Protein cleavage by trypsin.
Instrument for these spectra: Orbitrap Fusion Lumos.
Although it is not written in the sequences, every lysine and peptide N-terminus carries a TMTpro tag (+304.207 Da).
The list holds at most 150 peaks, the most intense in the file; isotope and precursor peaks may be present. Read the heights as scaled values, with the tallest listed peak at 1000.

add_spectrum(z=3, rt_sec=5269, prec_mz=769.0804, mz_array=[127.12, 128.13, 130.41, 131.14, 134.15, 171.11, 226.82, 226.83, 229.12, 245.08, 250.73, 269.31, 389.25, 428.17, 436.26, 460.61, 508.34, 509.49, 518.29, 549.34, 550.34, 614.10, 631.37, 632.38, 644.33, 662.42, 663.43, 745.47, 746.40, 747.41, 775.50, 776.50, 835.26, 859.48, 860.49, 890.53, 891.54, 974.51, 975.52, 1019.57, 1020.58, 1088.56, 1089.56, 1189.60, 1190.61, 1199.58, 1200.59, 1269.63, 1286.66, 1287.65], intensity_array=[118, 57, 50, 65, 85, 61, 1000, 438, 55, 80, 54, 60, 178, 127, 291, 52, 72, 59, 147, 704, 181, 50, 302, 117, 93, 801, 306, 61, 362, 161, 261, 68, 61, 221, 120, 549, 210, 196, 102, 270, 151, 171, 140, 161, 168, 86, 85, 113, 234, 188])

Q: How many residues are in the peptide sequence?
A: 17 residues.

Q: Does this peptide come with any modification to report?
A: No modification to report.

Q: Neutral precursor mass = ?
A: 2304.219 Da, calculated as (m/z − 1.00728) × 3.

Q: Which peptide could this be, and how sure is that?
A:
1. MLLLDEPTNDLDIETLR 99%

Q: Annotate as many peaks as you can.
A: 127.12 -> tag reporter | 128.13 -> tag reporter | 131.14 -> tag reporter | 134.15 -> tag reporter | 229.12 -> int. LD | 245.08 -> int. DE | 389.25 -> y3 | 428.17 -> int. PTND | 436.26 -> b1 | 518.29 -> y4 | 549.34 -> b2 | 550.34 -> b2 iso1 | 631.37 -> y5 | 632.38 -> y5 iso1 | 662.42 -> b3 | 663.43 -> b3 iso1 | 746.40 -> y6 | 747.41 -> y6 iso1 | 775.50 -> b4 | 776.50 -> b4 iso1 | 859.48 -> y7 | 860.49 -> y7 iso1 | 890.53 -> b5 | 891.54 -> b5 iso1 | 974.51 -> y8 | 975.52 -> y8 iso1 | 1019.57 -> b6 | 1020.58 -> b6 iso1 | 1088.56 -> y9 | 1089.56 -> y9 iso1 | 1189.60 -> y10 | 1190.61 -> y10 iso1 | 1269.63 -> y11-NH3 | 1286.66 -> y11 | 1287.65 -> y11 iso1

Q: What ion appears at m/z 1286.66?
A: Identity of m/z 1286.66: y11 - the last 11 residues (PTNDLDIETLR), charge 1+.

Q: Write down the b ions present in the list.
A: b1, b2, b3, b4, b5 and b6.

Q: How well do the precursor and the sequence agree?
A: Calculated m/z 769.0809 implies an error of -0.6 ppm.